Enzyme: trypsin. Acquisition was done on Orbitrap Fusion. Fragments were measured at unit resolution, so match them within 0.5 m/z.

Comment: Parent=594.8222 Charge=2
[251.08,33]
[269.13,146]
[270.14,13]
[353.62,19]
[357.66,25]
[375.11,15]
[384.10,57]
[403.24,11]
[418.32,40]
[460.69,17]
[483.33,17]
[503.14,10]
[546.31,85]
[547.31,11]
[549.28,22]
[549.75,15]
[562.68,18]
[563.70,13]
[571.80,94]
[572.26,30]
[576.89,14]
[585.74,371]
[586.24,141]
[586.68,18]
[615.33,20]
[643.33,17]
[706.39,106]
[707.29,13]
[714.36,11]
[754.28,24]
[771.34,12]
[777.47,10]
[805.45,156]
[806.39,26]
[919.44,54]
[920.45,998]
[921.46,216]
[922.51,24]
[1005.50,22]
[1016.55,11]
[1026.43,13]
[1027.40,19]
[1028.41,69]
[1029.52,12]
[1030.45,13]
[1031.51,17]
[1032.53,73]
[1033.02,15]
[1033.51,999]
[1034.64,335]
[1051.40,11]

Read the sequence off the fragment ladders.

The neutral mass is 1187.630 Da for the 2+ precursor at m/z 594.8222.

From a start of one proton (1.007), the b ions read from the N-terminal end:
b1 418.32: +417.31 = L/I with the terminal +304.21
b2 546.31: +127.99 = Q
b3 706.39: +160.08 = C(+57.02)
b4 805.45: +99.06 = V
b5 920.45: +115.00 = D
b6 1033.51: +113.06 = L/I
Delta mass, final b ion to full peptide (MH+ minus water): 137.12 = H

The sequence assigned to this spectrum is [TMTpro]-LQC[Carbamidomethyl]VDLH, and its computed mass is 1187.629 Da. The masses do not tell L from I, so that choice is not read from the ladders.

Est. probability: 0.99
Fragment annotation: [(269.13, "y2+"), (384.10, "y3+"), (418.32, "b1+"), (546.31, "b2+"), (706.39, "b3+"), (805.45, "b4+"), (920.45, "b5+"), (1033.51, "b6+"), (251.08, "y2-H2O+"), (754.28, "y6-NH3+"), (1005.50, "a6+"), (585.74, "parent-H2O++"), (547.31, "b2+ 13C"), (707.29, "b3+ 13C"), (806.39, "b4+ 13C"), (921.46, "b5+ 13C"), (1034.64, "b6+ 13C")]